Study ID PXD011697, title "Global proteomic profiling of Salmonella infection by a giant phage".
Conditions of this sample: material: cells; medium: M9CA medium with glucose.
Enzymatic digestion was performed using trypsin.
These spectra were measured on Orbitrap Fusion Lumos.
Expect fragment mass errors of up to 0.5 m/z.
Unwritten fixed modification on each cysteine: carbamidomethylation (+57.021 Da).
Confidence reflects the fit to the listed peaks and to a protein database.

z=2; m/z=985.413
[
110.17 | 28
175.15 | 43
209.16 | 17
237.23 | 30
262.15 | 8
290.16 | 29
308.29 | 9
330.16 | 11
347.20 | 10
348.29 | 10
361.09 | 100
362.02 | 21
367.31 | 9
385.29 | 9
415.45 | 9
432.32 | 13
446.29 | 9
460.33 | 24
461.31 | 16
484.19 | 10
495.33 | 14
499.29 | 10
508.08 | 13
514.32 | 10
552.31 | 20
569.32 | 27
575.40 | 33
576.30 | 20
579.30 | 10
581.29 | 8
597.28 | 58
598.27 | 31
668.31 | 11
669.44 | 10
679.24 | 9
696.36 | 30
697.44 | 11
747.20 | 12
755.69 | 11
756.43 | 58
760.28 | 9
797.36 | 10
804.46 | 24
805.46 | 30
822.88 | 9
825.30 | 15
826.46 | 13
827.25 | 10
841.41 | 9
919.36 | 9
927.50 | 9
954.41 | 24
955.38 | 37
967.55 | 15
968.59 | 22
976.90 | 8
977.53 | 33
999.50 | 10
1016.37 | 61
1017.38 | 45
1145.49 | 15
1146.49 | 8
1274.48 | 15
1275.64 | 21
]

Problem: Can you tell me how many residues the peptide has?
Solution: Its length is 17 residues.

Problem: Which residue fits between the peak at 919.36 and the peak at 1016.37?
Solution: The spacing of 97.01 matches proline (P), whose residue mass is 97.05.

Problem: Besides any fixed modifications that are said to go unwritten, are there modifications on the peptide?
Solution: Nope.

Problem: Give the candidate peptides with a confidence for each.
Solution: {"CEAVHVEEPDNDEVGDR": 0.99}

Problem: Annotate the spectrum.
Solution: 110.17 imm. H | 175.15 y1 | 262.15 a2 | 290.16 b2 or y2 | 330.16 y3-NH3 | 347.20 y3 | 361.09 b3 | 362.02 b3 isotope | 432.32 a4 | 446.29 y4 | 460.33 b4 or y8^2+ | 569.32 a5 | 575.40 y5 | 579.30 b5-H2O | 597.28 b5 | 598.27 b5 isotope | 668.31 a6 | 696.36 b6 | 697.44 b6 isotope | 797.36 a7 | 804.46 y7 | 805.46 y14^2+ | 825.30 b7 | 919.36 y8 | 954.41 b8 | 1016.37 y9 | 1017.38 y9 isotope | 1145.49 y10 | 1146.49 y10 isotope | 1274.48 y11